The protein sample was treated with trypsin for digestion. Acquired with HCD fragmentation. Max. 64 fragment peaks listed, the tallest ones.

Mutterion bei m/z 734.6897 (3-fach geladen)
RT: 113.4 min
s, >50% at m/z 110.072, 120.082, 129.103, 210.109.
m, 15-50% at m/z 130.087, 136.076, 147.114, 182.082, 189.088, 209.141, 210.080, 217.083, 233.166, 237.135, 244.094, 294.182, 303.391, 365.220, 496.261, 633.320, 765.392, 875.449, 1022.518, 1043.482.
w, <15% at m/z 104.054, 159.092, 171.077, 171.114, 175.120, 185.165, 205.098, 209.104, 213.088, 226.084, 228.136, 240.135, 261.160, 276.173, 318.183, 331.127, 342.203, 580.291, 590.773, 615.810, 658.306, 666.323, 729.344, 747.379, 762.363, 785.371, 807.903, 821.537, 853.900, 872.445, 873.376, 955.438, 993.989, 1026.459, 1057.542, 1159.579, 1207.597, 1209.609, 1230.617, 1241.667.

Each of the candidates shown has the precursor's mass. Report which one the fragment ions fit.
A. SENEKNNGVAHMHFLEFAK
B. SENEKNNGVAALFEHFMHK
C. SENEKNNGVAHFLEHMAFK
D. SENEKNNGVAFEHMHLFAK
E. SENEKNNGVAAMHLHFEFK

C. b and y ions matched in the spectrum: 13 for A, 10 for B, 20 for C, 11 for D and 11 for E.

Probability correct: 99%
Peak identities:
147.11 y1
294.18 y2
365.22 y3
496.26 y4
633.32 y5
762.36 y6
875.45 y7
1022.52 y8
1159.58 y9
580.29 y9++
1230.62 y10
615.81 y10++
807.90 y14++
217.08 b2
331.13 b3
873.38 b8
1043.48 b10
590.77 b11++
785.37 b14++
853.90 b15++
129.10 y1-H2O
130.09 y1-NH3
276.17 y2-H2O
1026.46 b10-NH3
189.09 a2
171.11 VA internal
209.10 AH internal
226.08 EN-H2O internal
228.14 GVA internal
233.17 FL-CO internal
244.09 EN internal
261.16 FL internal
104.05 imm(M)
110.07 imm(H)
120.08 imm(F)